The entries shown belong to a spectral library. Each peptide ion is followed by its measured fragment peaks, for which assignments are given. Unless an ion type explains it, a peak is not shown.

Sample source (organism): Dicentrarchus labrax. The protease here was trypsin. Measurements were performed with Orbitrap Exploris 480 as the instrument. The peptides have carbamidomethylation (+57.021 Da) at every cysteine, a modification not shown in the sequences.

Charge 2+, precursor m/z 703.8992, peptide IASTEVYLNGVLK
129.102  79% "y1-H2O"
130.086  19% "y1-NH3"
136.076  100% "imm. Y"
147.113  40% "y1"
157.134  68% "a2"
159.079  11% "internal AS"
171.076  23% "internal ST-H2O"
185.128  76% "b2"
189.087  10% "internal ST"
213.087  15% "internal TE-H2O"
231.097  14% "internal TE"
244.166  33% "a3"
254.149  18% "b3-H2O"
260.197  22% "y2"
272.161  13% "b3"
416.288  15% "y4"
643.417  29% "y6"
806.480  77% "y7"
1034.590  33% "y9"
1135.629  18% "y10"
1222.668  45% "y11"
1293.711  20% "y12"
Reliability: 99%

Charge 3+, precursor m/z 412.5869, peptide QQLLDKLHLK
129.102  100% "y1-H2O"
130.087  12% "y1-NH3"
147.113  20% "y1"
239.115  7% "b2-H2O"
240.097  12% "b2-NH3"
260.197  8% "y2"
319.722  7% "y5²⁺"
352.198  6% "b3-H2O"
353.179  6% "b3-NH3"
377.234  8% "y6²⁺"
397.255  8% "y3"
406.584  15% "precursor-H2O³⁺"
433.776  10% "y7²⁺"
490.318  10% "y8²⁺"
510.339  10% "y4"
545.831  8% "y9-NH3²⁺"
753.465  11% "y6"
Reliability: 99%

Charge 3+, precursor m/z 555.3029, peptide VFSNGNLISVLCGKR
120.081  100% "imm. F"
172.072  7% "internal NG"
173.129  4% "internal IS-CO"
175.119  18% "y1"
187.108  4% "internal SV"
199.181  13% "internal LI-CO"
201.124  5% "internal IS"
202.080  7% "internal SN"
207.113  3% "internal FS-CO"
219.149  80% "a2"
227.175  4% "internal LI"
235.108  6% "internal FS"
247.144  19% "b2"
285.155  7% "internal GNL"
286.116  5% "internal NGN"
360.236  9% "y3"
373.145  8% "internal SNGN"
399.197  5% "internal NGNL"
410.229  7% "y7²⁺"
466.770  4% "y8²⁺"
520.267  19% "y4"
608.848  7% "y11²⁺"
633.354  23% "y5"
665.871  6% "y12²⁺"
700.873  10% "y13-NH3²⁺"
709.382  22% "y13²⁺"
714.362  3% "b7-H2O"
732.415  16% "y6"
774.404  4% "y14-NH3²⁺"
782.913  6% "y14²⁺"
783.419  7% "y14²⁺ 13C"
802.417  3% "y7-NH3"
819.450  95% "y7"
932.534  48% "y8"
1045.622  13% "y9"
1216.686  6% "y11"
Reliability: 99%

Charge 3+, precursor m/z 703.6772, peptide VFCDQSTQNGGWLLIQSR
120.081  38% "imm. F"
133.043  19% "imm. C(cam)"
159.092  100% "imm. W"
175.119  21% "y1"
199.181  11% "internal LL-CO"
219.149  28% "a2"
227.176  8% "internal LL"
242.150  7% "internal IQ"
247.144  12% "b2"
262.151  14% "y2"
276.066  6% "internal CD"
373.184  6% "y3-NH3"
390.210  30% "y3"
404.124  10% "internal CDQ"
407.174  8% "b3"
503.294  66% "y4"
616.378  89% "y5"
650.258  7% "b5"
729.463  65% "y6"
915.545  16% "y7"
972.566  13% "y8"
1029.587  16% "y9"
1177.458  5% "b11-NH3"
1194.484  7% "b11"
Reliability: 99%